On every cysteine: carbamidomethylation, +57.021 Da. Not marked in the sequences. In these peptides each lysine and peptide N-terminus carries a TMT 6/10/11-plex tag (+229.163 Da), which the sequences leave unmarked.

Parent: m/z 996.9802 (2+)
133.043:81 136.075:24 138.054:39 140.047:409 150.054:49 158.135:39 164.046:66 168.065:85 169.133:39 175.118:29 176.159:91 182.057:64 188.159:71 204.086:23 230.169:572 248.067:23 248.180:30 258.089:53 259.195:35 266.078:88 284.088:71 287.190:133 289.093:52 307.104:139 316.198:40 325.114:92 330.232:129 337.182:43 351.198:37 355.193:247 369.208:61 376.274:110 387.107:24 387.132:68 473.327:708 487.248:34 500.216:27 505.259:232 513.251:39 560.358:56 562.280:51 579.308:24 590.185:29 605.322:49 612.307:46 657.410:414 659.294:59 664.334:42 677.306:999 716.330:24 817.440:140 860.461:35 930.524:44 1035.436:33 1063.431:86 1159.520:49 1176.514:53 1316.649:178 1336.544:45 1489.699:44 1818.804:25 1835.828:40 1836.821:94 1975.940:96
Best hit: GW(diox)GDPCELCPSPK
Est. probability: 0.90
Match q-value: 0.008
Protein: Uncharacterized protein (NEMVEDRAFT_v1g212, A7SBZ1)
Protein positions: 328-340
Taxon: Nematostella vectensis
Observed mass: 1991.946 Da
Residues whose order the peaks leave open: P5-E7
Peak labels:
- y1+, 376.27
- y2+, 473.33
- y3+, 560.36
- y4+, 657.41
- y5+, 817.44
- y6+, 930.52
- y9+, 1316.65
- b1+, 287.19
- b2+, 505.26
- b3+, 562.28
- b4+, 677.31
- b7+, 1063.43
- b8+, 1176.51
- b9+, 1336.54
- b2-H2O+, 487.25
- b4-H2O+, 659.29
- a1+, 259.20
- a7+, 1035.44
- internal PC, 258.09
- internal PCE, 387.13
- internal PCEL, 500.22
- imm. C(cam), 133.04
- whole tag, 230.17

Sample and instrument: The sample comes from Nematostella vectensis. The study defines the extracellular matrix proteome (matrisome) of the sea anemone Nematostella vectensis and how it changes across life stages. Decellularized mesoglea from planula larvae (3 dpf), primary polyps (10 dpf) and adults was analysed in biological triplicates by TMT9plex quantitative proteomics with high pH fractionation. Experimental condition: material: decellularized mesoglea (extracellular matrix). Protease: trypsin. Spectrometer: Q Exactive.